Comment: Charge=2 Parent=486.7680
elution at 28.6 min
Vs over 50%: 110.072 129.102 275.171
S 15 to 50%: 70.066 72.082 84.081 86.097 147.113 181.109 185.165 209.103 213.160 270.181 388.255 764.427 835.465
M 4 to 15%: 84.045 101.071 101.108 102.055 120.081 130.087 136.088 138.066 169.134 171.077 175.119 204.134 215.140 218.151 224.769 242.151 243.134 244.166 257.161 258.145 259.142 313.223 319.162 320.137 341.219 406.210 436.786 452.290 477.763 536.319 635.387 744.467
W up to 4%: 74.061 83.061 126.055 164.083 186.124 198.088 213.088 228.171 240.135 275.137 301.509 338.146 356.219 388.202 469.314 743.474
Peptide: HAEVIFTR (secure, 99%)
Mods: none | Molecular formula: C44H69N13O12 | Monoisotopic mass: 971.5189 Da | Matched intensity: 39% | Bonds covered: 5 of 7 | Precursor neutral mass: 971.521 Da | Residues whose order the peaks leave open: I5-T7
Interpreted peaks:
110.072 immonium H
86.097 immonium L/I
209.103 b2+
181.109 a2+
764.427 y6+
835.465 y7+
72.082 immonium V
175.119 y1+
635.387 y5+
320.137 b3-H2O+
536.319 y4+
477.763 precursor-H2O++
84.045 immonium E-H2O
406.210 y3-NH3+
120.081 immonium F
102.055 immonium E
259.142 y2-NH3+
338.146 b3+
74.061 immonium T

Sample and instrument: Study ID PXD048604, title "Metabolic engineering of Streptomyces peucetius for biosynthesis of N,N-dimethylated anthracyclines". The biological material was derived from Streptomyces peucetius subsp. caesius. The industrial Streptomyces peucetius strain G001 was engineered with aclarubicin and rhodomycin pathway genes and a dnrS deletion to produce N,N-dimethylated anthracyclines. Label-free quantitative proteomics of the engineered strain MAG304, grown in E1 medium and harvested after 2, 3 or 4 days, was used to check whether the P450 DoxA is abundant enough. Proteins were digested with trypsin. The measurements used Q Exactive HF as the mass spectrometer and HCD for fragmentation.